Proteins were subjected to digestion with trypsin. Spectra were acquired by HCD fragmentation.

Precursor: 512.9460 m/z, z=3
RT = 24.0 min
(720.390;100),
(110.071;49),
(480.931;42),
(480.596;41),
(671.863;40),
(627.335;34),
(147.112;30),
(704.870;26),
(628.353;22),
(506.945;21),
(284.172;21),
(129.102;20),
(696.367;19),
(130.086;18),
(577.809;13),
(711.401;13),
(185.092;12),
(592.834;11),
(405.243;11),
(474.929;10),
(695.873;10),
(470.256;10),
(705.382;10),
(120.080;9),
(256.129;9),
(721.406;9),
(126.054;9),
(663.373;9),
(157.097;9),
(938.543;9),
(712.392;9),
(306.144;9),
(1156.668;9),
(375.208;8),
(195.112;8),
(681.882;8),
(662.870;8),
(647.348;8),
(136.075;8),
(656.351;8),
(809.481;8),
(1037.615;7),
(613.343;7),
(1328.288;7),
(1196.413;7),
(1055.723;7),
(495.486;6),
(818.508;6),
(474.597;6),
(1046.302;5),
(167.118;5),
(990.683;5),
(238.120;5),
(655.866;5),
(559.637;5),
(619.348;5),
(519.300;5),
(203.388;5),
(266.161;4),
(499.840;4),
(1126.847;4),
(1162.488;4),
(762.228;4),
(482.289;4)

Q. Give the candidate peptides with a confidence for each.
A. PPSAFVEGGRGVVHK (very strong)

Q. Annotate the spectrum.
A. 720.390: y14 2+ | 110.071: immonium H | 480.931: y14 3+ isotope | 480.596: y14 3+ | 671.863: y13 2+ | 627.335: b13 2+ | 147.112: y1 | 628.353: y12 2+ | 506.945: prec-H2O 3+ | 284.172: y2 | 129.102: y1-H2O | 130.086: y1-NH3 | 577.809: b12 2+ | 711.401: y14-H2O 2+ | 185.092: int. PS | 592.834: y11 2+ | 405.243: y8 2+ | 695.873: b14 2+ | 120.080: immonium F | 256.129: int. PSA | 663.373: y13-H2O 2+ isotope | 157.097: int. GV | 306.144: int. SAF | 195.112: b2 | 662.870: y13-H2O 2+ | 809.481: y8 | 167.118: a2 | 238.120: int. PSA-H2O | 619.348: y12-H2O 2+ | 519.300: y10 2+ | 266.161: y2-H2O